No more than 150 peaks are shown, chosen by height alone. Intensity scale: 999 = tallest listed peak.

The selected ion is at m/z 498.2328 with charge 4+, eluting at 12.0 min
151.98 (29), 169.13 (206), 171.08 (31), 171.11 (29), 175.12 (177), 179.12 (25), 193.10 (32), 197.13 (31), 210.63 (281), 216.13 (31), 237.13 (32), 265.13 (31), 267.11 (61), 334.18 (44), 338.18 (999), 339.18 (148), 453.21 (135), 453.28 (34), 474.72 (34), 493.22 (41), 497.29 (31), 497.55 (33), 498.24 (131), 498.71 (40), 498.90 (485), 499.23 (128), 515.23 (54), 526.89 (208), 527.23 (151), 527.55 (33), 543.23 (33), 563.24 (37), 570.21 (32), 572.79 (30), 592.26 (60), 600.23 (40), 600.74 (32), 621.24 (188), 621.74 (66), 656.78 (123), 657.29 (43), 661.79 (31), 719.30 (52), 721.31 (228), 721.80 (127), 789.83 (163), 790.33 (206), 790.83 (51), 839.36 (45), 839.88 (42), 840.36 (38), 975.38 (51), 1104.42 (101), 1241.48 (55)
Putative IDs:
#1 SKPVHELN(+0.98)REAC(+57.02)DDYR | 0.90
PTMs: deamidation on N8 and carbamidomethylation on C12
Calculated monoisotopic mass: 1988.9010 Da
Protein match: Matrix Gla protein (MGP, P08493)
Location: 62-77
Organism: Homo sapiens
Neutral mass: 1988.902 Da
Order not shown by the fragments: S1-K2, N8-D13
Peak identities:
169.13 → PV-28 internal
175.12 → y1
197.13 → PV internal
216.13 → b2
237.13 → VH internal
267.11 → HE internal
334.18 → PVH internal
338.18 → y2
339.18 → y2 M+1
453.21 → y3
526.89 → y12^3
527.23 → y12^3 M+1
592.26 → y14^3
600.23 → y9^2
656.78 → y10^2
721.31 → y11^2
789.83 → y12^2
790.33 → y12^2 M+1
790.83 → y12^2 M+2
839.36 → y13^2

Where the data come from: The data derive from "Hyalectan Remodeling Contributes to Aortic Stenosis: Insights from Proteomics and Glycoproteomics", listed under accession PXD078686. This one is from Homo sapiens. Conditions of this sample: material: aortic valve leaflet; extract: 4 M guanidine hydrochloride extract (core matrisome), deglycosylated. Digestion: trypsin. The peptide ions were fragmented by HCD; the mass spectrometer was Q Exactive HF.